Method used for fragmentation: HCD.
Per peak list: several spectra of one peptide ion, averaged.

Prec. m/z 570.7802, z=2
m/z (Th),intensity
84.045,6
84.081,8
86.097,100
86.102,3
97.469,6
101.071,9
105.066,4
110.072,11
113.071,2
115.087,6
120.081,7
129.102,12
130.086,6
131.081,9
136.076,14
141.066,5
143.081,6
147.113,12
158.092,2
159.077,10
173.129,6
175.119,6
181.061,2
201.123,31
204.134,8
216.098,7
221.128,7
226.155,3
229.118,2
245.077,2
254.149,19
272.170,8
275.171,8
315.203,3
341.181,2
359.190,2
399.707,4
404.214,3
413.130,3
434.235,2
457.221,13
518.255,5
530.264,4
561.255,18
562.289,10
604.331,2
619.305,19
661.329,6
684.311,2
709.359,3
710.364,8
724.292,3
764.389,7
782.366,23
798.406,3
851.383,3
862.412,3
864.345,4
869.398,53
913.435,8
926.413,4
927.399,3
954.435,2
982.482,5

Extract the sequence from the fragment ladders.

At charge 2+, a precursor m/z of 570.7802 gives a neutral mass of 1139.546 Da.

We read the y series from the C-terminus, starting from water plus a proton (19.018):
y1 147.113: +128.095 = K
y2 204.134: +57.021 = G
y3 275.171: +71.037 = A
y4 404.214: +129.043 = E
y5 518.255: +114.041 = N
y6 619.305: +101.050 = T
y7 782.366: +163.061 = Y
y8 869.398: +87.032 = S
y9 982.482: +113.084 = L/I
Delta mass, final y ion to intact peptide (MH+): 158.07 = a gap, perhaps A + S, or G + T

The b series goes from the N-terminus, and its starting value is a proton (1.007):
b2 159.077: +158.070 = a gap, perhaps A + S, or G + T
b4 359.190: +200.113 = a gap, perhaps L/I + S, or T + V

Partial sequence: (158.070 Da)LSYTNEAGK. Read L as L or I.

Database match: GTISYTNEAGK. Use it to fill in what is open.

158.070: GT, 158.069 by calculation
Whole peptide: calculated 1139.546 Da, measured 1139.546.

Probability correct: 0.99
Labelled peaks:
| m/z | ion |
|---|---|
| 86.097 | L/I immonium |
| 869.398 | y8 |
| 201.123 | int(IS) |
| 782.366 | y7 |
| 619.305 | y6 |
| 254.149 | b3-18 |
| 136.076 | Y immonium |
| 147.113 | y1 |
| 129.102 | y1-18 |
| 159.077 | b2 |
| 131.081 | a2 |
| 275.171 | y3 |
| 84.081 | K-17 immonium |
| 204.134 | y2 |
| 216.098 | int(TN) |
| 130.086 | y1-17 |
| 173.129 | int(IS-28) |
| 84.045 | E-18 immonium |
| 518.255 | y5 |
| 982.482 | y9 |
| 141.066 | b2-18 |
| 851.383 | y8-18 |
| 404.214 | y4 |
| 341.181 | b4-18 |
| 359.190 | b4 |